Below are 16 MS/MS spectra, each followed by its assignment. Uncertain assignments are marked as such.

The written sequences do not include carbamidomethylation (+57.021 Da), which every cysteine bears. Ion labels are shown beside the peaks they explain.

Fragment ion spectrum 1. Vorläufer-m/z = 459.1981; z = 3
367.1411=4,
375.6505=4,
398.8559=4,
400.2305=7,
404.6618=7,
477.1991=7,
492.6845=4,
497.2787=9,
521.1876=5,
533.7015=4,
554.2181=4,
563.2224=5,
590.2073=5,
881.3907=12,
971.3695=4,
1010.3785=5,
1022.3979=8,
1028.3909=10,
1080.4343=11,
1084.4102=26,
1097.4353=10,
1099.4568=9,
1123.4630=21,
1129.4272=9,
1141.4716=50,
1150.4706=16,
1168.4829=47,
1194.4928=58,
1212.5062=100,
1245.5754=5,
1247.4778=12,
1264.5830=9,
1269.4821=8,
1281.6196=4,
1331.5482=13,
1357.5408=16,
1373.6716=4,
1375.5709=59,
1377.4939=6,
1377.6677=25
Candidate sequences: no peptide assigned

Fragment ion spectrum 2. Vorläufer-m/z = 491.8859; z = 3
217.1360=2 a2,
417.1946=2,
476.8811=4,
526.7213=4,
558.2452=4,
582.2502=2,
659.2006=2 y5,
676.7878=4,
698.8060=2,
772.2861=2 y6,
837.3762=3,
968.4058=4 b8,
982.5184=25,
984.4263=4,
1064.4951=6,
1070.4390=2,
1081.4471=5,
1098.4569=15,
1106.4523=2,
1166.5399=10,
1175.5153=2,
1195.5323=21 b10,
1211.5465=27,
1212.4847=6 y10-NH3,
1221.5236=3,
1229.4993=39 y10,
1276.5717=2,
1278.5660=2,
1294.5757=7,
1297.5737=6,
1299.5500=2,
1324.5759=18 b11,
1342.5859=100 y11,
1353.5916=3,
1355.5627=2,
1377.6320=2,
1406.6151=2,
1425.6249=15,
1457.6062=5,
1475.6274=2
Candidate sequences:
* MLDQTLLDLNEM + a potassium ion in place of a proton (+37.956 Da) (site open)	90%
Protein's organism: Homo sapiens

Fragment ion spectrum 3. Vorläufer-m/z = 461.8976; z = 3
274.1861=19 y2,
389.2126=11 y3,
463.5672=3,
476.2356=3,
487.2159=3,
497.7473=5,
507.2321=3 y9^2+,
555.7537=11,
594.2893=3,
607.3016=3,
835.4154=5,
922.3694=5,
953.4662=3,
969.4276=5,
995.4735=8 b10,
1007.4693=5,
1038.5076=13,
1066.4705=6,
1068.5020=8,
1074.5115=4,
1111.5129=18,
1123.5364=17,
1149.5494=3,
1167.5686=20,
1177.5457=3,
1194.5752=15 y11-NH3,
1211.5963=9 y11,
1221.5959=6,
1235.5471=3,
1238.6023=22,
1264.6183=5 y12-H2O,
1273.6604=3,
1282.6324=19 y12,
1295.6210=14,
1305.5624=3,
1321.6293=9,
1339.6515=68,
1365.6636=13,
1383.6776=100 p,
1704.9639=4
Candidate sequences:
* TAVVVGTITDDVR with a calcium ion in place of two protons (+37.947 Da); the site is not settled	35%

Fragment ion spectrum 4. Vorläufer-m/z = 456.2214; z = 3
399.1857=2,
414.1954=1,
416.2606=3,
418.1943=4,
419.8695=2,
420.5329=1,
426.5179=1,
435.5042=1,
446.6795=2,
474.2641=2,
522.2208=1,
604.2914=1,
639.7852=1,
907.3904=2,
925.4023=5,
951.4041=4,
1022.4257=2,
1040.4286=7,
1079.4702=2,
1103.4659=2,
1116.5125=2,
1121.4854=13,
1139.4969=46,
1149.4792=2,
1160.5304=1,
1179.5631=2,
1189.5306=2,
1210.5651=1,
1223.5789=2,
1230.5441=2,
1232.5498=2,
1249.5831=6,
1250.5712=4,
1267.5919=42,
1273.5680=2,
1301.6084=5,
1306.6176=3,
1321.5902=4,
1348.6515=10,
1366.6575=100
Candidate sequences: no confident match

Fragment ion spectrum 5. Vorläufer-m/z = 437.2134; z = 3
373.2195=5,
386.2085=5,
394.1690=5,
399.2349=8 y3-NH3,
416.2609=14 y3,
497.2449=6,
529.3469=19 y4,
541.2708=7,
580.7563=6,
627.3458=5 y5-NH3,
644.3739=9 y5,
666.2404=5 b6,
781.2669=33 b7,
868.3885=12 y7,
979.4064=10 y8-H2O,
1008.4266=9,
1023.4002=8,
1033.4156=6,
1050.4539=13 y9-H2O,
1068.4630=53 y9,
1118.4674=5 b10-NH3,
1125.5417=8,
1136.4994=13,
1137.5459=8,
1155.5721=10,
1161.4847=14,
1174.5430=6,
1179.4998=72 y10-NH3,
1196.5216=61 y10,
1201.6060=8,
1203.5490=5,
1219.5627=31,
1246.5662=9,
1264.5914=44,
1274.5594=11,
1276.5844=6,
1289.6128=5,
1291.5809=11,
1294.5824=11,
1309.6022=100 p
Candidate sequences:
* LQAEADDLQIR, carrying a potassium ion in place of a proton (+37.956 Da) at an undetermined site	90%
Protein's organism: Homo sapiens

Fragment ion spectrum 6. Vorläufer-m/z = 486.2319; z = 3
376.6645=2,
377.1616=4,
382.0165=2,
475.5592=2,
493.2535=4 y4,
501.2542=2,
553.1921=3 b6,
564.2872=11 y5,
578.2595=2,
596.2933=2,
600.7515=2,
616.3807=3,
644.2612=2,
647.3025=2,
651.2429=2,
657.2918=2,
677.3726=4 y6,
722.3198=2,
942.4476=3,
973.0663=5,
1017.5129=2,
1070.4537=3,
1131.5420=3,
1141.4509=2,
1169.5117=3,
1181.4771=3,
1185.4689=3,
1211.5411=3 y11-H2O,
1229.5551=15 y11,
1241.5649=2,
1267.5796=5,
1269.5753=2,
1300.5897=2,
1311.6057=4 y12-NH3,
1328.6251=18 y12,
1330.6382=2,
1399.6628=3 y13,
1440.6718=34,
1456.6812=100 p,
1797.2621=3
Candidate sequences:
* GAVSAEQVIAGFNR with a calcium ion in place of two protons (+37.947 Da); the site is not settled	90%
Protein's organism: Homo sapiens

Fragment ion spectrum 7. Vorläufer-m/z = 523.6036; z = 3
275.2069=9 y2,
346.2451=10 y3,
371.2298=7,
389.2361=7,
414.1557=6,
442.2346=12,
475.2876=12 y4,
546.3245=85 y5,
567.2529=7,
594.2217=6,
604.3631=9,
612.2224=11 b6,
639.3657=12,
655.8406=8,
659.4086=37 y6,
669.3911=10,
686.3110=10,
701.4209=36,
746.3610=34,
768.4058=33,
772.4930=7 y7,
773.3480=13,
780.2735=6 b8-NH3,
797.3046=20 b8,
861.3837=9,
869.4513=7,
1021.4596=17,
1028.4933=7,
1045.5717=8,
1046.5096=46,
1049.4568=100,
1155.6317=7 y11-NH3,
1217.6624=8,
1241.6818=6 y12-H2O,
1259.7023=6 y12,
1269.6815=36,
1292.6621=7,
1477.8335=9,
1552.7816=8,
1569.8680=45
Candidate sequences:
* D(-18.01)DPSQSANLLAEAKK	25%
* DD(-18.01)PSQSANLLAEAKK	25%
* DDPS(-18.01)QSANLLAEAKK	20%
* DDPSQS(-18.01)ANLLAEAKK	10%
Protein's organism: Staphylococcus aureus

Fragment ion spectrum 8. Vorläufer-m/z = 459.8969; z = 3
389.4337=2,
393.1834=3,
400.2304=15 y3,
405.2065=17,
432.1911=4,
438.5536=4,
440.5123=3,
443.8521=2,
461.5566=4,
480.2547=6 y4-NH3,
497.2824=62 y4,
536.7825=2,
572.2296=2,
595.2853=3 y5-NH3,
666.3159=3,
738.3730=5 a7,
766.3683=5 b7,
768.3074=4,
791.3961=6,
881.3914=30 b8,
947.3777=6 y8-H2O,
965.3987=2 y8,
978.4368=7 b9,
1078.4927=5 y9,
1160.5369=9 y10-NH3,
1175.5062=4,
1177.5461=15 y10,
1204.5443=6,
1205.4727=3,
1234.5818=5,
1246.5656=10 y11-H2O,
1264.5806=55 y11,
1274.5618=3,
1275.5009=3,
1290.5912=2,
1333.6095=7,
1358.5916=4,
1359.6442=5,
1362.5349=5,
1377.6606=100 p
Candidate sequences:
* LSVISVEDPPQR with a potassium ion in place of a proton (+37.956 Da); the site is not settled	90%
Protein's organism: Homo sapiens

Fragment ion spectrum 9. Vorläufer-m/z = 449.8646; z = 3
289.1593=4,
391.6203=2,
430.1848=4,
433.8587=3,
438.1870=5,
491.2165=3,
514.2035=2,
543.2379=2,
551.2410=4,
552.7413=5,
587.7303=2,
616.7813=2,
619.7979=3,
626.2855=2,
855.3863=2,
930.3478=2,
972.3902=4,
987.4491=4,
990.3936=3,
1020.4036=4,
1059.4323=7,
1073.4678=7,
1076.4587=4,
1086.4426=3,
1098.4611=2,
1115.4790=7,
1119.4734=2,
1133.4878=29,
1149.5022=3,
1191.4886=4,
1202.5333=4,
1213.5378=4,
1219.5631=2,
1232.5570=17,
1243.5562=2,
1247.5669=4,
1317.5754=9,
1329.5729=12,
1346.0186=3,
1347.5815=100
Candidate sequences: not identified

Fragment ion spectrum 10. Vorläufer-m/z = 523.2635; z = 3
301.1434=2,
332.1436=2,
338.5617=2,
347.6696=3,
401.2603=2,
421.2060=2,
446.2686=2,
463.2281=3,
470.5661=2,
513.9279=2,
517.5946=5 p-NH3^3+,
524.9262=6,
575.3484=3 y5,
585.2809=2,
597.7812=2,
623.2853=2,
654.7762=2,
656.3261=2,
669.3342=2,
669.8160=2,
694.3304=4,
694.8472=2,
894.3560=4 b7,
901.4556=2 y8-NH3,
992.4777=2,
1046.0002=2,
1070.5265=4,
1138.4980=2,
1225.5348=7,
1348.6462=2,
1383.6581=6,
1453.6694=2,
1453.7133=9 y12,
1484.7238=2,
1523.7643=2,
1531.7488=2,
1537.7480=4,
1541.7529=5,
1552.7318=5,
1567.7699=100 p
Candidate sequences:
* NLRDIDEVSSLLR + a calcium ion in place of two protons (+37.947 Da) (site open)	30%

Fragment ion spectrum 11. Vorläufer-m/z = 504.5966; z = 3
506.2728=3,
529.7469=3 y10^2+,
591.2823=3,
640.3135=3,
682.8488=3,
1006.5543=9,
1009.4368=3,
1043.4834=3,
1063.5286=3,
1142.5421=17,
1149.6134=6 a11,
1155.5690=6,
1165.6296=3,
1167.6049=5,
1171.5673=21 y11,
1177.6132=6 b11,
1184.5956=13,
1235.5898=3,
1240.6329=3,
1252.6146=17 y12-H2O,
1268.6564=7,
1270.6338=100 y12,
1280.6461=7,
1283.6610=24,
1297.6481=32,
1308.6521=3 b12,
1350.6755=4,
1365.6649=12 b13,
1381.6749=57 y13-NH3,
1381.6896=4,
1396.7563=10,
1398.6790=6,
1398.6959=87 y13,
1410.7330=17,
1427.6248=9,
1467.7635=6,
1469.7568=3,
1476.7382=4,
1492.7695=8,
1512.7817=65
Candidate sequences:
* IQVLGSLVSLEMGK and a calcium ion in place of two protons (+37.947 Da), position not fixed by the fragments	40%
* SRLCNQPLPANGGK	10%

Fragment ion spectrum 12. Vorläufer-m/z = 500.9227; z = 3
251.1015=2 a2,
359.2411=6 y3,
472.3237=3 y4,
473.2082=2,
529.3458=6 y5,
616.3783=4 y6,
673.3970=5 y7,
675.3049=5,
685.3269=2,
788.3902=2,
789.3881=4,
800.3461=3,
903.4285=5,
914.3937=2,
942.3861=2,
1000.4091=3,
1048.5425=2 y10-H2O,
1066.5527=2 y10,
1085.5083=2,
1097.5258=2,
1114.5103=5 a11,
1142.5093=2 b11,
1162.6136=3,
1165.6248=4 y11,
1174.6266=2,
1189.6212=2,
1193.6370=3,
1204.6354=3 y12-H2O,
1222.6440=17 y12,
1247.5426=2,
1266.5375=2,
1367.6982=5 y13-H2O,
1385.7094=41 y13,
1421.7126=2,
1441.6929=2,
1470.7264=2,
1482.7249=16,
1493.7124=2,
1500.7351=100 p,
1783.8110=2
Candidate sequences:
* DYGVLLEGSGLALR and a potassium ion in place of a proton (+37.956 Da), position not fixed by the fragments	90%
Protein's organism: Homo sapiens

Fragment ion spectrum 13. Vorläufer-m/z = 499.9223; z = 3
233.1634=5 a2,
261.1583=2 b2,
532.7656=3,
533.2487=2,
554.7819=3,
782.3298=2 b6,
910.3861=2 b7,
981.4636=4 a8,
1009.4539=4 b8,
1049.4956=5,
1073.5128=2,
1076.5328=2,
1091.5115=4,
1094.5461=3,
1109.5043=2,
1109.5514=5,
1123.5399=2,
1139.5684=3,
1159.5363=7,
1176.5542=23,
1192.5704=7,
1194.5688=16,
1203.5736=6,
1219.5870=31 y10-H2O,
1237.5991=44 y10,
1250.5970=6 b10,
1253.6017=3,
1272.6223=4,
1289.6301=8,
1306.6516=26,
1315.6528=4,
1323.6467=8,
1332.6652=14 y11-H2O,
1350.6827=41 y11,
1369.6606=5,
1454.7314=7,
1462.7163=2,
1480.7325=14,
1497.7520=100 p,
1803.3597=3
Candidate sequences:
* FLEQQNQVLQTK plus a sodium ion in place of a proton (+21.982 Da), site not determined	85%

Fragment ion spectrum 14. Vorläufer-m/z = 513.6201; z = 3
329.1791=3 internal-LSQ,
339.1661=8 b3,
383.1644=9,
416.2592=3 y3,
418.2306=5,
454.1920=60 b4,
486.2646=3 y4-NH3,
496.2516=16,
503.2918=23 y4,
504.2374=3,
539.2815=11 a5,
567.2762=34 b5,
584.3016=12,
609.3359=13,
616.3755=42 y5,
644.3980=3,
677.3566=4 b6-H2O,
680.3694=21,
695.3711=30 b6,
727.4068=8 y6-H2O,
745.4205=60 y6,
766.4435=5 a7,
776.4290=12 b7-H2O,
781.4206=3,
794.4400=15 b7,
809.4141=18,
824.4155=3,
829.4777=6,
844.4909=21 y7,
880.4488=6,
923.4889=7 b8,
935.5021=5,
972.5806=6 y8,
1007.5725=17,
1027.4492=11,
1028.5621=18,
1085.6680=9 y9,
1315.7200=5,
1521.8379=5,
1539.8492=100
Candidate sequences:
* QLD(-18.01)DLKVELSQLR	45%
* QLDD(-18.01)LKVELSQLR	35%

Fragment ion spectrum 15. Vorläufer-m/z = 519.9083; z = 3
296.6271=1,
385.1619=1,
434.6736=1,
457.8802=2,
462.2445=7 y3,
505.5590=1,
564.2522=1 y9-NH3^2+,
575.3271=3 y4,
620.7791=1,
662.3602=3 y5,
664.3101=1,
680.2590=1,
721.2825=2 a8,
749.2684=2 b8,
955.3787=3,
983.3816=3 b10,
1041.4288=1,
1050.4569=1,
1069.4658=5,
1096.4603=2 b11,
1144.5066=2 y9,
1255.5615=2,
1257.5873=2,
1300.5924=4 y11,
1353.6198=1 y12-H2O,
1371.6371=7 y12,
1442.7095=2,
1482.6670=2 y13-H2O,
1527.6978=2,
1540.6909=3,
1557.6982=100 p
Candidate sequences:
* GEAGVPAEFSIWTR with a potassium ion in place of a proton (+37.956 Da); the site is not settled	40%

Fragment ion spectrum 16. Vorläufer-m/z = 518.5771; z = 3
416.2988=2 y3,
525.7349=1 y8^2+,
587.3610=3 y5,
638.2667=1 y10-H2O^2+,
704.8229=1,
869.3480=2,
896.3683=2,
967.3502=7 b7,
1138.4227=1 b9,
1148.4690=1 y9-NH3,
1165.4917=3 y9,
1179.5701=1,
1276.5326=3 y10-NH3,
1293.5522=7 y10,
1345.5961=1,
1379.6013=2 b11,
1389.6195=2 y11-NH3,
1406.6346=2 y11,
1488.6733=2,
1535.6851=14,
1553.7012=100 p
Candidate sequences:
* FLQDYFDGNLKR with a potassium ion in place of a proton (+37.956 Da); the site is not settled	90%
Protein's organism: Homo sapiens

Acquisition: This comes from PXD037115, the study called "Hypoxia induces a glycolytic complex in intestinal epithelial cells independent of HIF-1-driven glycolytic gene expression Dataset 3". The analysed material came from Homo sapiens. The study asks how hypoxia promotes glycolysis beyond HIF-1-driven transcription of glycolytic enzymes. Rate-limiting glycolytic enzymes were immunoprecipitated from Caco-2 intestinal epithelial cells kept in normoxia or hypoxia (1% O2), and their interactomes were analysed by mass spectrometry. Digested with trypsin. Mass spectrometer used: Q Exactive. The peak lists were processed by MaxQuant, which moves fragments of known charge to their 1+ m/z.